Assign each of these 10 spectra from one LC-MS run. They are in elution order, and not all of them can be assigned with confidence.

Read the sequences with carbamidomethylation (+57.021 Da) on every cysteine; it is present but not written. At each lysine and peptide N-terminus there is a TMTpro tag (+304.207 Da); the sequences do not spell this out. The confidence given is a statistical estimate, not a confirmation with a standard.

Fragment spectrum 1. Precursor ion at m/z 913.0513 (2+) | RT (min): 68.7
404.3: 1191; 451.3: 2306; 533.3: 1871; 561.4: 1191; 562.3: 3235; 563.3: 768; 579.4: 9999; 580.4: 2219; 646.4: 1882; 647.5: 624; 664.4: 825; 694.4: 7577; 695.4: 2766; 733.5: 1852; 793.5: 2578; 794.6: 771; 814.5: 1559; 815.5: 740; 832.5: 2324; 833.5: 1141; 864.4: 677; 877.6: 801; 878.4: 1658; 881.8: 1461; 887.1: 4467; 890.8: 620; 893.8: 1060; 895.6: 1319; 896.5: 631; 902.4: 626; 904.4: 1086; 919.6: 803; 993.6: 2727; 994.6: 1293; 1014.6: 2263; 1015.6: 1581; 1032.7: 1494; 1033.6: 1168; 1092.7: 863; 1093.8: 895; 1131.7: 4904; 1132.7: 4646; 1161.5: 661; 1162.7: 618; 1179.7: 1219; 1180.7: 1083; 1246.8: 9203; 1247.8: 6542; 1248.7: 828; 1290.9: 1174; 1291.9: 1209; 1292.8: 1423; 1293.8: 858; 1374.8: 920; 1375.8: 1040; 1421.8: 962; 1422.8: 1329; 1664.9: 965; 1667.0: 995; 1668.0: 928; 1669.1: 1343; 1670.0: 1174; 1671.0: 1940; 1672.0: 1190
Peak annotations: 451.3 y1 +K, 579.4 y2 +Q, 694.4 y3 +N[+0.9840], 793.5 y4 +V, 993.6 y6 +SL, 1092.7 y7 +V, 1179.7 y8 +S, 1292.8 y9 +L, 1421.8 y10 +E, 404.3 b1 +V, 533.3 b2 +E, 646.4 b3 +L, 733.5 b4 +S, 832.5 b5 +V, 919.6 b6 +S, 1032.7 b7 +L, 1131.7 b8 +V, 1246.8 b9 +N[+0.9840], 1374.8 b10 +Q, 561.4 y2-H2O, 562.3 y2-NH3, 814.5 b5-H2O, 1014.6 b7-H2O, 563.3 y2-NH3 isotope, 580.4 y2 isotope, 647.5 b3 isotope, 695.4 y3 isotope, 794.6 y4 isotope, 833.5 b5 isotope, 994.6 y6 isotope, 1015.6 b7-H2O isotope, 1033.6 b7 isotope, 1180.7 y8 isotope, 1247.8 b9 isotope, 1293.8 y9 isotope
Peptide call: VELSVSLVN[+0.9840]QK [0.99]

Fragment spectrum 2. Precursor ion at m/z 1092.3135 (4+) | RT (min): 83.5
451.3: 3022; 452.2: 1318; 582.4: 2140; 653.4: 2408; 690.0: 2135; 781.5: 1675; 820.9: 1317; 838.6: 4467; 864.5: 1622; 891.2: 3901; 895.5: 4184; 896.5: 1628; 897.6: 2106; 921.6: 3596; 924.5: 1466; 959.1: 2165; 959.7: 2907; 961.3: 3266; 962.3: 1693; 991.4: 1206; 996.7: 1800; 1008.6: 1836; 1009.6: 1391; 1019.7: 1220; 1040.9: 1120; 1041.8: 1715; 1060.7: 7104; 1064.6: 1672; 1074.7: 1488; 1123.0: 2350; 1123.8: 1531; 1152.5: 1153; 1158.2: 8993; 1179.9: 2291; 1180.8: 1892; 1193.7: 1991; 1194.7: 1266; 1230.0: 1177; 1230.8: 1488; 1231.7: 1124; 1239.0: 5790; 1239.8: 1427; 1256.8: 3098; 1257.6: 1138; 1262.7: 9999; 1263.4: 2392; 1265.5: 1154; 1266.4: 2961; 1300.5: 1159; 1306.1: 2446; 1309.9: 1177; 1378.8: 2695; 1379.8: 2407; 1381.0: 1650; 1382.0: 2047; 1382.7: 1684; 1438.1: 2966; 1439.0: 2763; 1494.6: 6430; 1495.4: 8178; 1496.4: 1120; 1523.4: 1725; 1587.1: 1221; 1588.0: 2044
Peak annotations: 451.3 y1 +K, 582.4 y2 +M, 653.4 y3 +A, 781.5 y4 +Q, 895.5 y5 +N, 1008.6 y6 +L, 1193.7 y8 +GQ, 1378.8 y10 +GQ, 690.0 y10 2+, 838.6 y13 2+ +ALI, 961.3 b15 2+, 1123.0 b17 2+ +CY, 1179.9 b18 2+ +N, 1438.1 b23 2+, 1494.6 b24 2+ +I, 1587.1 b26 2+ +GQ, 1588.0 y12-NH3, 1256.8 b20-H2O 2+, 896.5 y5 isotope, 1009.6 y6 isotope, 1194.7 y8 isotope, 1379.8 y10 isotope
Peptide call: VVPENLGLQEGTHELCYNTACALIGQGQLNQAMK isolated at M+1 [0.85]; alternatively none of these [0.15]

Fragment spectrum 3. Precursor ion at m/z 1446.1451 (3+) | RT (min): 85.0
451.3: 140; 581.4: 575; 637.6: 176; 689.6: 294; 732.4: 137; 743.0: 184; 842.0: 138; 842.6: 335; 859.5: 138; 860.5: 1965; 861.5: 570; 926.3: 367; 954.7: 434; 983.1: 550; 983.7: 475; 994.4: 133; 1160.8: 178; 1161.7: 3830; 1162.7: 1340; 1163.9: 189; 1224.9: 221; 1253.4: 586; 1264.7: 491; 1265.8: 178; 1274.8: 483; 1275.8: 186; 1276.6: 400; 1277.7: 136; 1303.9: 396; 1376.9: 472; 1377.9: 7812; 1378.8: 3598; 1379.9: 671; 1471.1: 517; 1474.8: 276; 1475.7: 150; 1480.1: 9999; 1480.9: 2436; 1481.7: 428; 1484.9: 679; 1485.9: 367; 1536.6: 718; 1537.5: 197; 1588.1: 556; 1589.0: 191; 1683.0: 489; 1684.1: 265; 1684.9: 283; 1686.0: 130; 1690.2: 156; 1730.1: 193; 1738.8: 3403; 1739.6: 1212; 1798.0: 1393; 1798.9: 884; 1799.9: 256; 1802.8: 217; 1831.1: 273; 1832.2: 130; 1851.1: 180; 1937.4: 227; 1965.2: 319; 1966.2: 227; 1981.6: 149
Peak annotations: 451.3 y1 +K, 1161.7 y9, 581.4 y9 2+, 1274.8 y10 +L, 1484.9 y12 +PL, 1683.0 y14 +PT, 1851.1 y16 +PA, 954.7 y17 2+ +G, 1965.2 y18 +G, 983.1 y18 2+, 1224.9 y23 2+, 1253.4 y24 2+ +G, 1303.9 y25 2+ +T, 1480.1 y29 2+, 1536.6 y30 2+ +L, 1738.8 y34 2+, 1937.4 y38 2+, 732.4 b5, 860.5 b6 +Q, 1264.7 b10, 1377.9 b11 +L, 1831.1 b16, 1588.1 b31 2+, 861.5 b6 isotope, 1162.7 y9 isotope, 1265.8 b10 isotope, 1275.8 y10 isotope, 1378.8 b11 isotope, 1485.9 y12 isotope, 1684.1 y14 isotope, 1832.2 b16 isotope, 1966.2 y18 isotope
Peptide call: ASPATQPPPLLPPSATGPDATVGGPAPTPLLPPSATASVK isolated at M+1 [0.90]

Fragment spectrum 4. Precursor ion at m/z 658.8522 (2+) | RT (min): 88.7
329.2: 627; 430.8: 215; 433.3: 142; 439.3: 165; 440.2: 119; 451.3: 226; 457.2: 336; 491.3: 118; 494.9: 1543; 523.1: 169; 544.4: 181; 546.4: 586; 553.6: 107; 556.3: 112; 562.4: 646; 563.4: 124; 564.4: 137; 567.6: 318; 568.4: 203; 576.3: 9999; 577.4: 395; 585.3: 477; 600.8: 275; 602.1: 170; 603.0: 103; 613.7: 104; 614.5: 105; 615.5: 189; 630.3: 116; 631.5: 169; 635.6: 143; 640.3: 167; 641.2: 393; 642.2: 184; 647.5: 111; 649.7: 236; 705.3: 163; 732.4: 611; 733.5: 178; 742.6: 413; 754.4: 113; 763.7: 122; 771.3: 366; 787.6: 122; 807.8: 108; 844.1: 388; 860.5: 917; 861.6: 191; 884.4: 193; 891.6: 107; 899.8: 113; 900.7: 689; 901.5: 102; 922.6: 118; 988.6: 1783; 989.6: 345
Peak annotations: 329.2 y2 +YF, 457.2 y3 +Q, 585.3 y4 +Q, 771.3 y5 +W, 546.4 b2 +QI, 732.4 b3 +W, 860.5 b4 +Q, 988.6 b5 +Q, 733.5 b3 isotope, 861.6 b4 isotope, 989.6 b5 isotope
Peptide call: QIWQQYF [0.99]

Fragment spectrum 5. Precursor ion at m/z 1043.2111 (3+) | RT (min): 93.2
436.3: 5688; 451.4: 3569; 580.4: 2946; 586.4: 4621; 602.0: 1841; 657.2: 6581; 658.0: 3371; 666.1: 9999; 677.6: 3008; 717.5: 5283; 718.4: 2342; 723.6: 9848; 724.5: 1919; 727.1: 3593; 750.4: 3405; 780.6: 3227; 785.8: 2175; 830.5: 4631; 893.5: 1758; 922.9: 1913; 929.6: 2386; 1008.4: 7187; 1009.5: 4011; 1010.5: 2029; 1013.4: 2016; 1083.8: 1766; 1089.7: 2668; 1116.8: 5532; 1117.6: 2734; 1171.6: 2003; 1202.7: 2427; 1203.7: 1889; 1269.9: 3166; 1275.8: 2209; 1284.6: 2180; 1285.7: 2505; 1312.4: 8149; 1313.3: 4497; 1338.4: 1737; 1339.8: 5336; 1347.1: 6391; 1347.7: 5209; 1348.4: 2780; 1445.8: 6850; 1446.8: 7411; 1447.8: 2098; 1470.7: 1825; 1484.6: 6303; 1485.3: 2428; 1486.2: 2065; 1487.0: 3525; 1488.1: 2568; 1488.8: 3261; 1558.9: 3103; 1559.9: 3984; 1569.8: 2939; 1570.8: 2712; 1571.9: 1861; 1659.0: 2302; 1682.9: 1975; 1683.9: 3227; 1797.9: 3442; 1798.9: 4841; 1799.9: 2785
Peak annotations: 451.4 y1 +K, 580.4 y2 +E, 717.5 y3 +H, 830.5 y4 +L, 929.6 y5 +V, 1089.7 y6 +C, 1202.7 y7 +L, 602.0 y7 2+, 666.1 y8 2+ +Q, 1445.8 y9 +N[+0.9840], 723.6 y9 2+, 1558.9 y10 +L, 922.9 y13 2+ +SVV, 1347.1 y20 2+, 436.3 b1 +M, 893.5 b5, 1008.4 b6 +D, 1171.6 b7 +Y, 1284.6 b8 +L, 1470.7 b10 +SV, 1569.8 b11 +V, 785.8 b11 2+, 1682.9 b12 +L, 1797.9 b13 +N[+0.9840], 727.1 b10-H2O 2+, 586.4 y12 3+ or b7 2+, 718.4 y3 isotope, 1009.5 b6 isotope, 1203.7 y7 isotope, 1446.8 y9 isotope, 1570.8 b11 isotope
Peptide call: MPCAEDYLSVVLN[+0.9840]QLCVLHEK [0.90]; alternatively MPCAEDYLSVVLNQ[+0.9840]LCVLHEK [0.05]

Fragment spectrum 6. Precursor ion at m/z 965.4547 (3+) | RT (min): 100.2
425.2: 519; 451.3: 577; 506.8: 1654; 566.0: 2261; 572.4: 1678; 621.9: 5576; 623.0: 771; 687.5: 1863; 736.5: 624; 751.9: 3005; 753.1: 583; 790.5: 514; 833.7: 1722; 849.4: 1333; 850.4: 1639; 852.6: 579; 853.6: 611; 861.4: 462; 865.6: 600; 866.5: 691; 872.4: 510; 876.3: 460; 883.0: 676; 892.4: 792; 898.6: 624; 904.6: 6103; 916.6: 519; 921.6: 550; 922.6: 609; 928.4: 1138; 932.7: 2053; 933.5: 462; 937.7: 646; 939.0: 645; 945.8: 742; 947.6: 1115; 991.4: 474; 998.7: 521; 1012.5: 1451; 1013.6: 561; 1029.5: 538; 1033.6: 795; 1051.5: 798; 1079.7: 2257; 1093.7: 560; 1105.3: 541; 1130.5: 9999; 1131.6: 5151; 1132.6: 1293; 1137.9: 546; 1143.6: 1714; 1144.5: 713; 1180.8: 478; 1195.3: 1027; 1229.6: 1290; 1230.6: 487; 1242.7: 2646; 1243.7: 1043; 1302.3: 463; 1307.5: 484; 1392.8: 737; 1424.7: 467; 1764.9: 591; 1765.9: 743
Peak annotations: 790.5 y6, 1033.6 y9 +GGE, 1130.5 y10 +P, 566.0 y10 2+, 1229.6 y11 +V, 1392.8 y12 +Y, 736.5 b4, 849.4 b5 +L, 1012.5 b6 +Y, 506.8 b6 2+, 1143.6 b7 +M, 572.4 b7 2+, 1242.7 b8 +V, 621.9 b8 2+, 687.5 b9 2+ +M, 751.9 b10 2+ +E, 833.7 b11 2+ +Y, 1764.9 b12 +V, 883.0 b12 2+, 922.6 b13-H2O 2+, 1013.6 b6 isotope, 1131.6 y10 isotope, 1144.5 b7 isotope, 1230.6 y11 isotope, 1243.7 b8 isotope, 1765.9 b12 isotope
Peptide call: DNSN[+0.9840]LYMVMEYVPGGEMFSHLR [0.80]; alternatively DN[+0.9840]SNLYMVMEYVPGGEMFSHLR [0.15]

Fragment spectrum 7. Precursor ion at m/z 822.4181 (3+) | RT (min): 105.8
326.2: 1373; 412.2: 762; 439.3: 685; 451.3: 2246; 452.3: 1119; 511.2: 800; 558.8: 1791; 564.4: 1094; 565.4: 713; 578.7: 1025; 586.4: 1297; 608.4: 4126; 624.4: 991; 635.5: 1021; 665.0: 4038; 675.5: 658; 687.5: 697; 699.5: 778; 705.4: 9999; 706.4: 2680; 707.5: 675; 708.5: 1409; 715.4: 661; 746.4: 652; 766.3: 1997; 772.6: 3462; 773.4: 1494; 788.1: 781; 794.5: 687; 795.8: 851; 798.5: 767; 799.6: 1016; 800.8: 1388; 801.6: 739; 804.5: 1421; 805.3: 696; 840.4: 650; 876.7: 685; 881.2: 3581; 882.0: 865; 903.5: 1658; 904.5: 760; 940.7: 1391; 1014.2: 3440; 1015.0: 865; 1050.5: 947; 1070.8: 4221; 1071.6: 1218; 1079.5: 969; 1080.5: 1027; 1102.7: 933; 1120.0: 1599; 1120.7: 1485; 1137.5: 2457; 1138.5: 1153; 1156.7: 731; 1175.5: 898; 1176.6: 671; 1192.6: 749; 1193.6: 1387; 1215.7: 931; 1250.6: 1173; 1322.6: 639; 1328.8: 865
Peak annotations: 326.2 y3 +VAH, 439.3 y4 +L, 586.4 y5 +F, 715.4 y6 +E, 772.6 y7 +G, 903.5 y8 +M, 1050.5 y9 +M[+15.9949], 1137.5 y10 +S, 1250.6 y11 +L, 675.5 y12 2+ +V, 881.2 y16 2+, 705.4 b4, 558.8 b8 2+, 1215.7 b9 +V, 608.4 b9 2+, 1328.8 b10 +L, 665.0 b10 2+, 708.5 b11 2+ +S, 940.7 b15 2+, 1014.2 b16 2+ +F, 1070.8 b17 2+ +L, 1120.0 b18 2+ +V, 687.5 b4-H2O, 699.5 b11-H2O 2+, 706.4 b4 isotope, 773.4 y7 isotope, 904.5 y8 isotope, 1138.5 y10 isotope
Peptide call: VDSVPGQEVLSM[+15.9949]MGEFLVAH [0.90]; alternatively VDSVPGQEVLSMM[+15.9949]GEFLVAH [0.05]

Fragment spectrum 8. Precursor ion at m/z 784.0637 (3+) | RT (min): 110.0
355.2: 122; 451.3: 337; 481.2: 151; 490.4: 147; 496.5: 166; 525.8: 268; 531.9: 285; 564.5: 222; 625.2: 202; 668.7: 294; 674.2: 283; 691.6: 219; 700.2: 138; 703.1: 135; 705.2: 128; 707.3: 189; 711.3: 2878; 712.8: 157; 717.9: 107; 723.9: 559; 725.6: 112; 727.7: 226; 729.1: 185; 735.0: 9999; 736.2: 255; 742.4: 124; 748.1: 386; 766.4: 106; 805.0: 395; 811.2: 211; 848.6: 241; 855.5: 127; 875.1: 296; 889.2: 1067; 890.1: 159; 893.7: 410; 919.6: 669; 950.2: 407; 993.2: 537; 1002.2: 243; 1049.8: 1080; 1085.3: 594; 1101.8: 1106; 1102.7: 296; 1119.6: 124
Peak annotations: 805.0 b12 2+, 919.6 b15 2+ +SAA, 993.2 b16 2+ +F, 1049.8 b17 2+ +I, 1085.3 b18 2+ +A, 875.1 b14-H2O 2+
Peptide call: NQMSTIAGDCLLSAAFIAY [0.60]; alternatively none of these [0.40]

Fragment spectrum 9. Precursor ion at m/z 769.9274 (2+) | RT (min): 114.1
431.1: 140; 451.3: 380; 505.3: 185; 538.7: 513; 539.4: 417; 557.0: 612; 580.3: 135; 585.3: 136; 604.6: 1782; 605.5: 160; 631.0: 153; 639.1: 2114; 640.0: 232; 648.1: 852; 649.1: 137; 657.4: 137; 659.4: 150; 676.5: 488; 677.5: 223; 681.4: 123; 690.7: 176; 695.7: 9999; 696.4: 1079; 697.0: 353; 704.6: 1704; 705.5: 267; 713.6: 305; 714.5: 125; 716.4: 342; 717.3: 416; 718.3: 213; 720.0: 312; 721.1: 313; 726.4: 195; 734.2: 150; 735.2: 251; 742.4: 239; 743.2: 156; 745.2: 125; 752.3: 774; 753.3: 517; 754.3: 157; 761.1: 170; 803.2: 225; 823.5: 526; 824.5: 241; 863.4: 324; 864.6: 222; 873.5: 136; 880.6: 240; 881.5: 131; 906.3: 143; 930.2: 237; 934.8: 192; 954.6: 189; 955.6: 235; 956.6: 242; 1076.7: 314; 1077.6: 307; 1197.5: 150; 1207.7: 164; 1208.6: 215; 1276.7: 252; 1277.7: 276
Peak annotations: 716.4 y7, 863.4 y8 +F, 676.5 b3 +EEI, 823.5 b4 +F, 880.6 b5 +G, 1076.7 b7 +PV, 1207.7 b8 +M, 1276.7 b9-H2O, 677.5 b3 isotope, 824.5 b4 isotope, 864.6 y8 isotope, 881.5 b5 isotope
Peptide call: EEIFGPVMSIL [0.90]

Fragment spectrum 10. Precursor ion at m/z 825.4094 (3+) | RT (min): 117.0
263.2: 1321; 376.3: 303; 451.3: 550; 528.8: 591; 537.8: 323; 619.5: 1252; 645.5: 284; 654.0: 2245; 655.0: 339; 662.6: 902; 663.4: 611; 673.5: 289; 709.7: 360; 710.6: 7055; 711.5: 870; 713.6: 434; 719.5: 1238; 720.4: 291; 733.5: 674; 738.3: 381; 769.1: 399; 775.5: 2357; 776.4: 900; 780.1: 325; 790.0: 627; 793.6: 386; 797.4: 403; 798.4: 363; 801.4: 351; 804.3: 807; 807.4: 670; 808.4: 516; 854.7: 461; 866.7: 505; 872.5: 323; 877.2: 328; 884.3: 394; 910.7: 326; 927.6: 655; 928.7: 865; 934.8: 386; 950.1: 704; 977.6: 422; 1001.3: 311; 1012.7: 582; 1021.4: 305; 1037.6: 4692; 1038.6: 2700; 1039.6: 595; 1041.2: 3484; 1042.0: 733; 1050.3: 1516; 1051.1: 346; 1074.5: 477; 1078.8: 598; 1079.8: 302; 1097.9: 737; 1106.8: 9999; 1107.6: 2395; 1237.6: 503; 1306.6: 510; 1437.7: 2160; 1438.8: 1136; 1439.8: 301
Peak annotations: 263.2 y2 +PF, 376.3 y3 +I, 1037.6 y10, 927.6 b6, 1074.5 b7 +F, 1437.7 b10 +YSL, 719.5 b10 2+, 950.1 b15 2+, 1050.3 b17 2+ +TV, 1106.8 b18 2+ +I, 1306.6 b9-H2O, 710.6 b10-H2O 2+, 1041.2 b17-H2O 2+, 619.5 b8 2+ or y12 2+, 1038.6 y10 isotope, 1438.8 b10 isotope
Peptide call: EDGSFSFYSLPSGGYTVIPF [0.90]

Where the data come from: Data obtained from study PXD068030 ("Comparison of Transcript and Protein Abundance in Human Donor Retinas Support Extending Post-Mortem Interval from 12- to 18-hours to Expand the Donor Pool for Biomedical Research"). The biological material was derived from Homo sapiens. Recorded for this sample: material: retina (macular punch inferior to fovea); mixed in multiplex: post-mortem interval 12 h and 18 h, 7 donors; fraction: high pH fraction 29% acetonitrile. Protein cleavage by trypsin. Run on Orbitrap Eclipse, fragmented with CID. Expect fragment mass errors of up to 0.5 m/z.